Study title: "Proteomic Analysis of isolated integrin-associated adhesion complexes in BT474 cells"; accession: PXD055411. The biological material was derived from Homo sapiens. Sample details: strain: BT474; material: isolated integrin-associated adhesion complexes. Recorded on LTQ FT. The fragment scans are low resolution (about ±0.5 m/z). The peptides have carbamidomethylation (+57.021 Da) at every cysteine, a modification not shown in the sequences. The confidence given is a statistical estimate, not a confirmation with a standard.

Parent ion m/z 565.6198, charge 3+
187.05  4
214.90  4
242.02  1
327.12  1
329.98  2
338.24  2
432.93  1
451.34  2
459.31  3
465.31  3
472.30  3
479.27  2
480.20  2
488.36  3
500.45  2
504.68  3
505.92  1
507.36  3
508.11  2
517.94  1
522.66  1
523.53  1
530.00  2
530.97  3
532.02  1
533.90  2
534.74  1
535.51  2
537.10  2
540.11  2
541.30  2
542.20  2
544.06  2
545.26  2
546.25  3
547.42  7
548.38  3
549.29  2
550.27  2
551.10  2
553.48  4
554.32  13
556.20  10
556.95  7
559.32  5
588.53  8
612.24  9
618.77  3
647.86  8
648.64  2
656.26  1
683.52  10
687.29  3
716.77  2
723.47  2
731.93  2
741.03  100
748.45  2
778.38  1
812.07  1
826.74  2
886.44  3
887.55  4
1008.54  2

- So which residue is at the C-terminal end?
  That is lysine (K).

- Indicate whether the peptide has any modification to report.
  Nope.

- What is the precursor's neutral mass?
  1693.838 Da [(m/z − 1.00728) × 3].

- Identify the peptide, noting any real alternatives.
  {"DVDAAYMNKVELQAK": "fairly confident, 90%"}

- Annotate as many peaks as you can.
  187.05 [a2] | 459.31 [y4] | 465.31 [y8^2] | 472.30 [b5] | 504.68 [b9^2] | 530.97 [y9^2] | 554.32 [b10^2] | 588.53 [y5] | 612.24 [y10^2] | 618.77 [b11^2] | 647.86 [y11^2] | 683.52 [y12^2] | 687.29 [y6] | 741.03 [y13^2]